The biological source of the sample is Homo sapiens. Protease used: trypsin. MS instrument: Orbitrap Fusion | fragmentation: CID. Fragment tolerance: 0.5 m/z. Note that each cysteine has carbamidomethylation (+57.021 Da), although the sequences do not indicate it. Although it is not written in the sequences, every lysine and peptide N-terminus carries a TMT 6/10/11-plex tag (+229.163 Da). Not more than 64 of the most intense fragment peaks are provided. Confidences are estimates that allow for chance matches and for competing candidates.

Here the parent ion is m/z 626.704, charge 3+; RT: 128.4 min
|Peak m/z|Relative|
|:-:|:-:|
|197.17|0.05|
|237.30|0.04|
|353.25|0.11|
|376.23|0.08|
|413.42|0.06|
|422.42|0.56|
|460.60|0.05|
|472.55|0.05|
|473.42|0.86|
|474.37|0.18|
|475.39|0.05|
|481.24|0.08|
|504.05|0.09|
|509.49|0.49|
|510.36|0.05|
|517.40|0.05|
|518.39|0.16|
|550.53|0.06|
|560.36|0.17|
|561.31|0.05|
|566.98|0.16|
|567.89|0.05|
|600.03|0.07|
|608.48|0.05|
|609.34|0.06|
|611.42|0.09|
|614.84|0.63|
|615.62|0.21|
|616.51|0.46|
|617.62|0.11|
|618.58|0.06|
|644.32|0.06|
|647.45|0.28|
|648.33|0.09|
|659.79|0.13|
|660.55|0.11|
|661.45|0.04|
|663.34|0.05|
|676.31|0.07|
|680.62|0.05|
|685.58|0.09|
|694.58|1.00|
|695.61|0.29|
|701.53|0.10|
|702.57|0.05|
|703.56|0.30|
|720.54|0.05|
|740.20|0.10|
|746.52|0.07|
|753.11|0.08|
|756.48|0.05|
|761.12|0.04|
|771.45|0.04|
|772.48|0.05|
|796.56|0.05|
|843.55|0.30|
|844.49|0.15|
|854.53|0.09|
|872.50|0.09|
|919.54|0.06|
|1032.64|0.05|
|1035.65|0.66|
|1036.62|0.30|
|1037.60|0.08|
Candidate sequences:
1. VLSLETYPVSSPK, 99%
Modifications: only the fixed ones; Monoisotopic mass: 1877.0916 Da; Explained intensity: 66%; Cleavages seen: 8 of 12; Organism: Homo sapiens; Precursor neutral mass: 1877.090 Da
Explained peaks: y2 2+ = 237.30, y1 = 376.23, y6 2+ = 422.42, y2 = 473.42, y2 13C = 474.37, y7 2+ = 504.05, b7-H2O 2+ = 509.49, b7 2+ = 518.39, y3 = 560.36, y3 13C = 561.31, b8 2+ = 566.98, b9 2+ = 616.51, y4 = 647.45, y4 13C = 648.33, b10 2+ = 659.79, b11-H2O 2+ = 694.58, b11 2+ = 703.56, y5 = 746.52, b5 = 771.45, y6 = 843.55, y6 13C = 844.49, b6-H2O = 854.53, b6 = 872.50, b7 = 1035.65, b7 13C = 1036.62